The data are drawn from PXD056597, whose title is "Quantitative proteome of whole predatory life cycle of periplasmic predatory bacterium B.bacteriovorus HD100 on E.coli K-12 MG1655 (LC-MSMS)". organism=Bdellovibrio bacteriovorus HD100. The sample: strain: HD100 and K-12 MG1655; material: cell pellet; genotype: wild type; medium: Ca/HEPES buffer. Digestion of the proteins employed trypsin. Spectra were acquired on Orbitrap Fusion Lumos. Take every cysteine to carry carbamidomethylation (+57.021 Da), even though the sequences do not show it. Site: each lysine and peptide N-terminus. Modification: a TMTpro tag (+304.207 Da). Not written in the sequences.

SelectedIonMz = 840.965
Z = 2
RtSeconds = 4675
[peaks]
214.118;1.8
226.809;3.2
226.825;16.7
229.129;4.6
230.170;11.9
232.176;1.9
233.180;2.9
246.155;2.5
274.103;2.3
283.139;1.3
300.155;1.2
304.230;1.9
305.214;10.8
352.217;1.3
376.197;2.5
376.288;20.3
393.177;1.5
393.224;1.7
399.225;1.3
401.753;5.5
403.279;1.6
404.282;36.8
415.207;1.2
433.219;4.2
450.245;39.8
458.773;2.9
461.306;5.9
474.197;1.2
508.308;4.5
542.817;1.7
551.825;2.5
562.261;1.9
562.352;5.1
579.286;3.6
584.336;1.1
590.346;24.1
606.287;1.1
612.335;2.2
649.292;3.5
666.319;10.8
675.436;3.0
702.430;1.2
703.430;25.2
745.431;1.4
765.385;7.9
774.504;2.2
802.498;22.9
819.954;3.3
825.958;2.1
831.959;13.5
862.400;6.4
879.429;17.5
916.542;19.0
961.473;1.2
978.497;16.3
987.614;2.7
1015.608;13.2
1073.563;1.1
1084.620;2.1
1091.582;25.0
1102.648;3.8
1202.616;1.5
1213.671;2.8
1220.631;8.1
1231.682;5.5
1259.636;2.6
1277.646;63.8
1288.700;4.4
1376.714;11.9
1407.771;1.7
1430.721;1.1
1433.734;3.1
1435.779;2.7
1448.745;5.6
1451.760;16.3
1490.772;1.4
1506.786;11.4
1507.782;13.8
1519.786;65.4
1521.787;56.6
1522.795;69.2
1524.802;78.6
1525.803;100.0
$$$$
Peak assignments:
m/z 246.155: y2
m/z 393.224: y3
m/z 450.245: y4
m/z 579.286: y5
m/z 666.319: y6
m/z 765.385: y7
m/z 879.429: y8
m/z 978.497: y9
m/z 1091.582: y10
m/z 1220.631: y11
m/z 1277.646: y12
m/z 404.282: b1
m/z 461.306: b2
m/z 590.346: b3
m/z 703.430: b4
m/z 802.498: b5
m/z 916.542: b6
m/z 1015.608: b7
m/z 1102.648: b8
m/z 1231.682: b9
m/z 1288.700: b10
m/z 1435.779: b11
m/z 229.129: y2-NH3
m/z 376.197: y3-NH3
m/z 433.219: y4-NH3
m/z 562.261: y5-NH3
m/z 649.292: y6-NH3
m/z 862.400: y8-NH3
m/z 961.473: y9-NH3
m/z 1073.563: y10-H2O
m/z 1202.616: y11-H2O
m/z 1259.636: y12-H2O
m/z 1213.671: b9-H2O
m/z 376.288: a1
m/z 562.352: a3
m/z 675.436: a4
m/z 774.504: a5
m/z 987.614: a7
m/z 1407.771: a11
m/z 831.959: precursor-H2O++
m/z 214.118: internal-VN
m/z 274.103: internal-SEG
m/z 300.155: internal-GEL
m/z 399.225: internal-GELV
m/z 305.214: cleaved tag
Top candidate: VGELVNVSEGFAR [very high]
Bond coverage: 11 of 12 | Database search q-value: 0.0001 | Taxon: Bdellovibrio bacteriovorus